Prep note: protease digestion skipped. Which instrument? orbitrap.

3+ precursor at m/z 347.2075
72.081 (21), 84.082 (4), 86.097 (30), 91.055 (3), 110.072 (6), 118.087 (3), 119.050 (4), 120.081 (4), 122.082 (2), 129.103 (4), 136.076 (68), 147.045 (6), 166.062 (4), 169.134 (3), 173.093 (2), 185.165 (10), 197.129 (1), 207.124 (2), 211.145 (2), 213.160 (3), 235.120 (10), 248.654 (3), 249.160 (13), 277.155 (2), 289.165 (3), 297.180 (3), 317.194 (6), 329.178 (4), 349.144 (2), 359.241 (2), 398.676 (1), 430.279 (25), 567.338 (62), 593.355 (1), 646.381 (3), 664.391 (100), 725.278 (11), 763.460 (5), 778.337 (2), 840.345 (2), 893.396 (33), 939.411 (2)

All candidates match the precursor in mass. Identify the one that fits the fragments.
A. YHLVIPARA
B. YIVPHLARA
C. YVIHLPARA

Option B: YIVPHLARA. Totals of matched b and y ions: 1 for A, 6 for B and 2 for C.

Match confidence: secure
Marked peaks:
72.081 → Imm-V
86.097 → Imm-L/I
110.072 → Imm-H
136.076 → Imm-Y
169.134 → internal-VP-CO
185.165 → internal-IV-CO
197.129 → internal-VP
207.124 → internal-PH-CO
213.160 → internal-IV
235.120 → internal-PH
249.160 → a2
277.155 → b2
317.194 → y3
430.279 → y4
567.338 → y5
664.391 → y6
763.460 → y7